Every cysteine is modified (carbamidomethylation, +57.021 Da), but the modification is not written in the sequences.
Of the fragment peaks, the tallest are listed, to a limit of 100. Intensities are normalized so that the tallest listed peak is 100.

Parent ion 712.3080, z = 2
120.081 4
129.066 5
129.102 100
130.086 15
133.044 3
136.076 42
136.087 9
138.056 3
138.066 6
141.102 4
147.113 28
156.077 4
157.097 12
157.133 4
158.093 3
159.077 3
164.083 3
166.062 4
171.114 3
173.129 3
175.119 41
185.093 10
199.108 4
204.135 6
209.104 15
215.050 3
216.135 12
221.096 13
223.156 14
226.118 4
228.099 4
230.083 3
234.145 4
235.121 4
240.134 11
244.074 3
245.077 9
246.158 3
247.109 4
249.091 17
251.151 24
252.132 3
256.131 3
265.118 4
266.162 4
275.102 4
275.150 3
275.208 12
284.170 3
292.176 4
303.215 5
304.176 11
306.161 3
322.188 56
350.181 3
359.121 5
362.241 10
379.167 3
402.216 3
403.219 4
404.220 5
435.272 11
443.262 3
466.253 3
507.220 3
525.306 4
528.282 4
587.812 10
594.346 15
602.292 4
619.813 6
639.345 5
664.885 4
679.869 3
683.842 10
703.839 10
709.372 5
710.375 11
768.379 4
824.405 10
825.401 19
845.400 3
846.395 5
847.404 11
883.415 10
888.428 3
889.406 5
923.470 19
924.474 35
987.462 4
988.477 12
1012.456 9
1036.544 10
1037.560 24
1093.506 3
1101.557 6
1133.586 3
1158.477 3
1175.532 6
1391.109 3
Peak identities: 147.113 is y1 +K | 275.208 is y2 +K | 362.241 is y3 +S | 525.306 is y4 +Y | 639.345 is y5 +N | 768.379 is y6 +E | 883.415 is y7 +D | 1012.456 is y8 +E | 1175.532 is y9 +Y | 249.091 is b2 +M[Oxidation]T | 129.102 is y1-H2O | 130.086 is y1-NH3 | 1158.477 is y9-NH3 | 185.093 is b2-CH4SO | 221.096 is a2 | 136.076 is imm. Y
Match: M[Oxidation]TYEDENYSKK 0.99
Mods: oxidation on M1
Molecular formula: C60H90N14O24S
Monoisotopic mass: 1422.5973 Da
Explained intensity: 31%
Bond coverage: 9 of 10
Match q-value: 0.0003
Protein's organism: Treponema denticola
Measured neutral mass: 1422.601 Da

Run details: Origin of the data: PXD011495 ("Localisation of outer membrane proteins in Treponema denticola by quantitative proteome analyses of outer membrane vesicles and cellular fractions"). The sample material stems from Treponema denticola ATCC 35405. Sample conditions: strain: ATCC 35405. The digestion used trypsin. Tandem mass spectra were obtained on Q Exactive by means of HCD fragmentation.